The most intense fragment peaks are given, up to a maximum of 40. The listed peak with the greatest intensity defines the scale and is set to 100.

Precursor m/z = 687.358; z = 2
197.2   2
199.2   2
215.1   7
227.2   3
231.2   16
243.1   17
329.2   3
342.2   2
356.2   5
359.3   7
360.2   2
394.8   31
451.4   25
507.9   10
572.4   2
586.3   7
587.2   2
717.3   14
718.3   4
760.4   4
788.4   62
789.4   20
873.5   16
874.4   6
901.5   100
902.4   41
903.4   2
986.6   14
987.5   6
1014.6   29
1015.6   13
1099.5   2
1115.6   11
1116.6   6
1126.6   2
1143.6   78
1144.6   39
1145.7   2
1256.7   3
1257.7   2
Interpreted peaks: 231.2 = y2 +LV; 360.2 = y3 +E; 788.4 = y7; 329.2 = b3 +RGD; 586.3 = b6 +GAE; 717.3 = b7 +M; 359.3 = b7^2; 394.8 = b8^2 +A; 901.5 = b9 +I; 451.4 = b9^2; 1014.6 = b10 +I; 507.9 = b10^2; 1143.6 = b11 +E; 572.4 = b11^2; 1256.7 = b12 +L; 342.2 = y3-H2O; 197.2 = b2-NH3; 1126.6 = b11-NH3; 760.4 = a8; 873.5 = a9; 986.6 = a10; 1115.6 = a11; 587.2 = b6 iso1; 718.3 = b7 iso1; 789.4 = y7 iso1; 902.4 = b9 iso1; 1015.6 = b10 iso1; 1144.6 = b11 iso1; 1257.7 = b12 iso1
Putative peptide: RGDGAEMAIIELV, 98%
Modifications: none | Formula: C58H100N16O20S | Calculated monoisotopic mass: 1372.7021 Da | Explained intensity: 91% | Backbone bonds with an ion: 8 of 12 | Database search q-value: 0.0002

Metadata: Pooled cell aggregates bead-beaten, 30 kDa filter washed, FASP with DTT/iodoacetamide and trypsin; nanoLC C18 30 min gradient, Orbitrap Fusion Lumos positive ESI data-dependent acquisition, label-free. The sample: organism: enrichment culture (Acetobacterium wieringae and Comamonas sp.); material: cells; medium: H2/bicarbonate minimal medium; treatment: no isoprene; time: 10 days. Cleavage enzyme: trypsin. Peptides were fragmented with HCD and the spectra were recorded on Orbitrap Fusion Lumos. Fragment m/z values are accurate only to about 0.5.